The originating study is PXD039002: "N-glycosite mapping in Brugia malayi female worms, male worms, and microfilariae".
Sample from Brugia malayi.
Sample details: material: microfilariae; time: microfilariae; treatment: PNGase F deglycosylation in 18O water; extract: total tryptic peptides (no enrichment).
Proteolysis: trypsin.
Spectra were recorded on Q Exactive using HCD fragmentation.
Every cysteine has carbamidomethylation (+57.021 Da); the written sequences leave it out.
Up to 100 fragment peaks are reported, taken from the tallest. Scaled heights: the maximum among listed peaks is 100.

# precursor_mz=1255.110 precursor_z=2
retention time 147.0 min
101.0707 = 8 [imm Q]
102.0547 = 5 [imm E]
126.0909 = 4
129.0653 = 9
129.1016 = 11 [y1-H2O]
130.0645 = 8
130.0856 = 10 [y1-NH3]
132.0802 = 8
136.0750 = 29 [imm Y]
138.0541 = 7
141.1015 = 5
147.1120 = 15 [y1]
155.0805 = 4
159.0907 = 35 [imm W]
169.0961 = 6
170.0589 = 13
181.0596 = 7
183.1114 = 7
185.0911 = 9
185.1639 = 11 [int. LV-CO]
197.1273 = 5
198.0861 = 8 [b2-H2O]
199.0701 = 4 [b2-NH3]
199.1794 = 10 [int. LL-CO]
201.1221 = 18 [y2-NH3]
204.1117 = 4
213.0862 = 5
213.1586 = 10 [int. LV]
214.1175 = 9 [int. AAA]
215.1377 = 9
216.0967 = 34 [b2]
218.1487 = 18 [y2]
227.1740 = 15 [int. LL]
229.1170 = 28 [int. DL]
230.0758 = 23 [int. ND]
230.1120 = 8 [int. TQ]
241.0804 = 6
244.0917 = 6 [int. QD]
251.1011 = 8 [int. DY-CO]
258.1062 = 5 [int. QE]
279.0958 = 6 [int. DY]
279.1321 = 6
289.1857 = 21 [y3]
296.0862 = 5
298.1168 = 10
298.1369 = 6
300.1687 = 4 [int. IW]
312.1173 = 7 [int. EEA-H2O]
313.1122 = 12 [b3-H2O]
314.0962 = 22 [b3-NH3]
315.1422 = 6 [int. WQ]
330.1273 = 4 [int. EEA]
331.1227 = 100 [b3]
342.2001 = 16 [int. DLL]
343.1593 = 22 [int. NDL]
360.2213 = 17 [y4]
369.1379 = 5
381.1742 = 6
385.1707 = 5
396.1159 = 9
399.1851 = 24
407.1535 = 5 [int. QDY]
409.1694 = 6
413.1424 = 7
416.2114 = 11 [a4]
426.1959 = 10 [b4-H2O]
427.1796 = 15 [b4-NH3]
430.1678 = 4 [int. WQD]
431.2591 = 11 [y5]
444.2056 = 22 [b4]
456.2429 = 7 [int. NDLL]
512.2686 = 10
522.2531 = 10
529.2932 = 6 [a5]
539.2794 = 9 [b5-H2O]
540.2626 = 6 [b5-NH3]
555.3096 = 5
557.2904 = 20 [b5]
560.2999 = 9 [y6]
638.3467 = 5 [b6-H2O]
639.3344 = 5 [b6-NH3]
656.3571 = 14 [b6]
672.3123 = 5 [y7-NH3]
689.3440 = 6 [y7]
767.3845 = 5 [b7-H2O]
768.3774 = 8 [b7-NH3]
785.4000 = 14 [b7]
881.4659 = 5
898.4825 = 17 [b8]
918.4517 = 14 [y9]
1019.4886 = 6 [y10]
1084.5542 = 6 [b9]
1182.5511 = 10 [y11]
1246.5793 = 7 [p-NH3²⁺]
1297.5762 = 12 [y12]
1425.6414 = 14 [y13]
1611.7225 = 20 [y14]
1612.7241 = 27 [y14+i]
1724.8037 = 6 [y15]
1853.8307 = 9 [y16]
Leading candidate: TNDLLVEIWQDYTTQEEAAAAK
Confidence in the match: very strong, 98%
Intensity explained: 80%
Cleavages seen: 19 of 21
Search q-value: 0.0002
Protein: BMA-UNC-54 (bma-unc-54.2, A0A0K0JD94)
Protein positions: 614-635
Precursor neutral mass: 2508.205 Da